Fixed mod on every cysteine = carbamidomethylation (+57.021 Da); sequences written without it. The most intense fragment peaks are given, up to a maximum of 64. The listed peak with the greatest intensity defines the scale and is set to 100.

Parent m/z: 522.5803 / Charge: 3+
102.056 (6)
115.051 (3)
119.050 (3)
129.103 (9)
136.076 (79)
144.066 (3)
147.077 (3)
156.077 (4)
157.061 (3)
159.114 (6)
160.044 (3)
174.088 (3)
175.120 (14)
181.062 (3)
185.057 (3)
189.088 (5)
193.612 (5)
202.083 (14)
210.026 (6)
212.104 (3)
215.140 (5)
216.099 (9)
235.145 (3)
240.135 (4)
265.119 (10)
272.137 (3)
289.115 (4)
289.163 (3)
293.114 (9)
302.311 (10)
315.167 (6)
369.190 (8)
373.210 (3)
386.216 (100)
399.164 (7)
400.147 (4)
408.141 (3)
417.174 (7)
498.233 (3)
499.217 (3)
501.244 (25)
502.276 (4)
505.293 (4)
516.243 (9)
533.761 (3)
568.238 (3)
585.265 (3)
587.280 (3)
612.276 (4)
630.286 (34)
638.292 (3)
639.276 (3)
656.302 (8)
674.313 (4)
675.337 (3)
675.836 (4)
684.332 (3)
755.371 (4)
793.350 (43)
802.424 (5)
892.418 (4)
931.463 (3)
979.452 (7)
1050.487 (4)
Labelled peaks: 175.120 [y1+], 289.163 [y2+], 386.216 [y3+], 193.612 [y3++], 501.244 [y4+], 630.286 [y5+], 793.350 [y6+], 892.418 [y7+], 979.452 [y8+], 1050.487 [y9+], 202.083 [b2+], 289.115 [b3+], 417.174 [b4+], 516.243 [b5+], 587.280 [b6+], 674.313 [b7+], 272.137 [y2-NH3+], 369.190 [y3-NH3+], 612.276 [y5-H2O+], 185.057 [b2-NH3+], 399.164 [b4-H2O+], 400.147 [b4-NH3+], 498.233 [b5-H2O+], 499.217 [b5-NH3+], 656.302 [b7-H2O+], 755.371 [b8-H2O+], 174.088 [a2+], 212.104 [internal PN], 216.099 [internal SQ], 265.119 [internal YE-CO], 293.114 [internal YE], 315.167 [internal SQV], 408.141 [internal YED], 102.056 [Imm-E], 136.076 [Imm-Y]
Best candidate: SNSQVASVYEDPNR, probability 0.99
Modified residues: none
Formula: C64H100N20O26
Calculated mass: 1564.7118 Da
Precursor error: +4.7 ppm
Cleavages seen: 12 of 13
Organism: Bos taurus
Measured neutral mass: 1564.719 Da
Residues whose order the peaks leave open: S1-N2

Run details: The sample was obtained from Bos taurus. Pooled oocytes lysed in 8 M urea, reduced, alkylated, trypsin digested, desalted on Oasis HLB; nanoAcquity UPLC with a T3 HSS C18 column and a 155 min gradient; Q Exactive HF, DDA Top20. The sample: material: in vitro matured oocytes (pool of 200). Protease: trypsin.